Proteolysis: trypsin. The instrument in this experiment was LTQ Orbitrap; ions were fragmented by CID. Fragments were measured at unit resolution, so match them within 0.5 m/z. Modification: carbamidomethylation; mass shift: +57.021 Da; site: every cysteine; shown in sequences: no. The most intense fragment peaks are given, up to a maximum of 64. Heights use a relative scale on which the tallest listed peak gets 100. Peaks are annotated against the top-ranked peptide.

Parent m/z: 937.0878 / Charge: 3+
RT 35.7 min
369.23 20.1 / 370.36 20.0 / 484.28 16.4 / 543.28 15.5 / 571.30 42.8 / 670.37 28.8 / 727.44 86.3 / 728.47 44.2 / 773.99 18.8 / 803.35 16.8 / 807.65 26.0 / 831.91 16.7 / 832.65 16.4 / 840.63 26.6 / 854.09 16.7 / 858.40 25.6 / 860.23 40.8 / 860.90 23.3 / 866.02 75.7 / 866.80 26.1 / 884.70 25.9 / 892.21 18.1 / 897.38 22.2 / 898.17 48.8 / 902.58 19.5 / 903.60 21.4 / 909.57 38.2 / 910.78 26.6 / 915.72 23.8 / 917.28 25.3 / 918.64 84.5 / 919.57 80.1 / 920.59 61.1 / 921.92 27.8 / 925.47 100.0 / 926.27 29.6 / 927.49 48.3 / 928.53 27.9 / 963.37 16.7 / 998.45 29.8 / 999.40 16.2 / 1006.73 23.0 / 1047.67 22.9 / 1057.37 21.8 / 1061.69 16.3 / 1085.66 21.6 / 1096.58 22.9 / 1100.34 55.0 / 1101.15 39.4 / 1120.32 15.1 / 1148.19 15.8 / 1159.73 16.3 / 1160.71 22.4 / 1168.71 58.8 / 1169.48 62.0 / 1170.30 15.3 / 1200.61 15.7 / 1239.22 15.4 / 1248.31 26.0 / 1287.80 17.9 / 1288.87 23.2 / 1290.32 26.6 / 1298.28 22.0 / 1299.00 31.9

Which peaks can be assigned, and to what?
y3+ +HGR 369.23, y4+ +D 484.28, y5+ +S 571.30, y6+ +V 670.37, y7+ +G 727.44, y9+ +SL 927.49, y10+ +A 998.45, y11+ +S 1085.66, y11++ 543.28, y12+ +D 1200.61, y22++ 1100.34, y23++ +H 1168.71, y24+++ +A 803.35, y26++ +TS 1298.28, y26+++ 866.02, b23++ 1120.32, y21-H2O++ 1047.67, b22-H2O++ 1061.69, y7+ 13C 728.47, y9+ 13C 928.53, y10+ 13C 999.40

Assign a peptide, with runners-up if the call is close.
TITSAHSTSTSTSMESDSASLGVSDHGR
Posterior probability: 0.99

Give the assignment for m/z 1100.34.
The signal at m/z 1100.34 is annotated y22++: the last 22 residues (STSTSTSMESDSASLGVSDHGR), charge 2+.

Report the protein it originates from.
Brefeldin A-inhibited guanine nucleotide-exchange protein 3 (Arfgef3, Q3UGY8), residues 276 to 303.

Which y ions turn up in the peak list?
y3, y4, y5, y6, y7, y9, y10, y11, y12, y22, y23, y24 and y26.